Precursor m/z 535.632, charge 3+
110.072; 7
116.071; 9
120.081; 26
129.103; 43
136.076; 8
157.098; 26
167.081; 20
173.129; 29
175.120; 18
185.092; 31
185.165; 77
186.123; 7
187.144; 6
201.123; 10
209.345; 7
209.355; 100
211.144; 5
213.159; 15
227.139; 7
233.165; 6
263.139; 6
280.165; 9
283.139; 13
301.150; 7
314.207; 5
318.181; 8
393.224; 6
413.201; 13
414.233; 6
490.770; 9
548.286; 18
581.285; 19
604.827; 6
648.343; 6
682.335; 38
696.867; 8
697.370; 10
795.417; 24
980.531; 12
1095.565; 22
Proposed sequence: VIPSLN(deam)GKLTGMAFR
Chance of being right: 99%
Also possible: -
Theoretical neutral mass: 1603.8756 Da | Intensity explained: 67%
Fragment assignments:
120.081 immonium F
157.098 int. PS-CO
167.081 int. PS-H2O
173.129 int. SL-CO
175.120 y1
185.092 int. PS
185.165 a2
186.123 int. GK
201.123 int. SL
211.144 int. IP
213.159 b2
301.150 int. N(deam)GK
393.224 y3
413.201 int. PSLN(deam)
414.233 int. LN(deam)GK
490.770 y9++
548.286 y10++
581.285 y5
604.827 y11++
648.343 y12++
682.335 y6
696.867 y13++
697.370 y13++ M+1
795.417 y7
980.531 y9
1095.565 y10

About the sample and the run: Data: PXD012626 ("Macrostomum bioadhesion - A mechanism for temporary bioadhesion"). This sample is of Macrostomum lignano origin. Conditions of this sample: strain: DV1. Proteins were subjected to digestion with trypsin. The fragmentation method was HCD, and the measurements were made on Q Exactive.